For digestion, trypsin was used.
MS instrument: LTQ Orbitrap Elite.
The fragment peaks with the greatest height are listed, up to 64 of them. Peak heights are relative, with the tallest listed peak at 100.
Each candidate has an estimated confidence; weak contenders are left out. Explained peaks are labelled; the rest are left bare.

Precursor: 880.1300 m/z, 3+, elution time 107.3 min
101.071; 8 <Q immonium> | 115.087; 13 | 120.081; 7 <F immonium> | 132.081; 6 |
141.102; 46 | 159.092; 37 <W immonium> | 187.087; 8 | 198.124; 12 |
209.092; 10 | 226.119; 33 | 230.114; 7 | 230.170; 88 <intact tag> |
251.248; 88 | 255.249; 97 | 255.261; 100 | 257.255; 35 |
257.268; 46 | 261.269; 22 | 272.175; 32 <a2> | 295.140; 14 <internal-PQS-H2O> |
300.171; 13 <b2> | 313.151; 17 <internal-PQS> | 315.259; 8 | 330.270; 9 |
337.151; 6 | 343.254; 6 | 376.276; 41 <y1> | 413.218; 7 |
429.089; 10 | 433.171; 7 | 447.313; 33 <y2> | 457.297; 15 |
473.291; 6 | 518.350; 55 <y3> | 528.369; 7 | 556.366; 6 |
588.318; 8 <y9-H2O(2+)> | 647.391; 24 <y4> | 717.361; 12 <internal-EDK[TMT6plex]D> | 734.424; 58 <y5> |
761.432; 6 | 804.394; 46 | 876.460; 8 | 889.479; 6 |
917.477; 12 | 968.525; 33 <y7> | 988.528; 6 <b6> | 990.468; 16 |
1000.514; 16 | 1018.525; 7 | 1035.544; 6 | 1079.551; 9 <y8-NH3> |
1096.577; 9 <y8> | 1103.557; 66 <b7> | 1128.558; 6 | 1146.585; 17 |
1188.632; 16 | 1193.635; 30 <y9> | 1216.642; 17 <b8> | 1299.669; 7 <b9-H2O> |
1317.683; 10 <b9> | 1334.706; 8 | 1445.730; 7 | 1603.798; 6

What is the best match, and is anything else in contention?
IWSEDK[TMT6plex]DITQPQSFSEAAK[TMT6plex]
Probability correct: 99%
Next best: none in contention